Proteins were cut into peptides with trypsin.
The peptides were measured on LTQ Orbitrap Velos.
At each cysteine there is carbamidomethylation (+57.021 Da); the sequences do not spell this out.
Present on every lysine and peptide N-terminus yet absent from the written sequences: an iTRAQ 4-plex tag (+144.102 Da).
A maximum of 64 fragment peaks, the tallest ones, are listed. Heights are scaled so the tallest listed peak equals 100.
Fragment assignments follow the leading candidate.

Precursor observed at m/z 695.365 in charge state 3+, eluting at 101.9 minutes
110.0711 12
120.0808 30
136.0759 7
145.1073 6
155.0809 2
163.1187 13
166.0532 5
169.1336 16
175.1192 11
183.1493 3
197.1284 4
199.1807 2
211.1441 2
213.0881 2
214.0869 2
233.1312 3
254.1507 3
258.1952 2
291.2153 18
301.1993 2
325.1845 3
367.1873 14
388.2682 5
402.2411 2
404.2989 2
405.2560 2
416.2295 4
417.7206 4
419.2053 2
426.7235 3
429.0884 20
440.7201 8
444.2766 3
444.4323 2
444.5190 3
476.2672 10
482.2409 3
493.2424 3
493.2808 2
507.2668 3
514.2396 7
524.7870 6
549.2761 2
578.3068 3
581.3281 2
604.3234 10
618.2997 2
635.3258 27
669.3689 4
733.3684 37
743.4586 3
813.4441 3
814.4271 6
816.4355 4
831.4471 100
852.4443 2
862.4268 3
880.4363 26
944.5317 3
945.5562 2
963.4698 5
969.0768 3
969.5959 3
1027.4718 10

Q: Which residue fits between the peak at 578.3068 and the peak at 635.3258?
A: A difference of 57.0190 is observed; it matches glycine (G), residue mass 57.0215.

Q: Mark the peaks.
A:
175.1192: y1
507.2668: y4
578.3068: y5
635.3258: y6
831.4471: y8
416.2295: y8^2
944.5317: y9
258.1952: b1
476.2672: b3
604.3234: b4
733.3684: b5
880.4363: b6
1027.4718: b7
419.2053: y3-NH3
618.2997: y6-NH3
814.4271: y8-NH3
669.3689: b5-CH4SO
816.4355: b6-CH4SO
862.4268: b6-H2O
963.4698: b7-CH4SO
852.4443: a6
169.1336: internal PV-CO
183.1493: internal LP-CO
197.1284: internal PV
211.1441: internal LP
254.1507: internal PVG
325.1845: internal PVGA
120.0808: immonium F

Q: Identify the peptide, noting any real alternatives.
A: LAM[Oxidation]QEFM[Oxidation]ILPVGAANFR (99%)

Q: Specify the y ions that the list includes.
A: y1, y4, y5, y6, y8 and y9.

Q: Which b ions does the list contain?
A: b1, b3, b4, b5, b6 and b7.

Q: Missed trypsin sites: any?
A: Count: 0.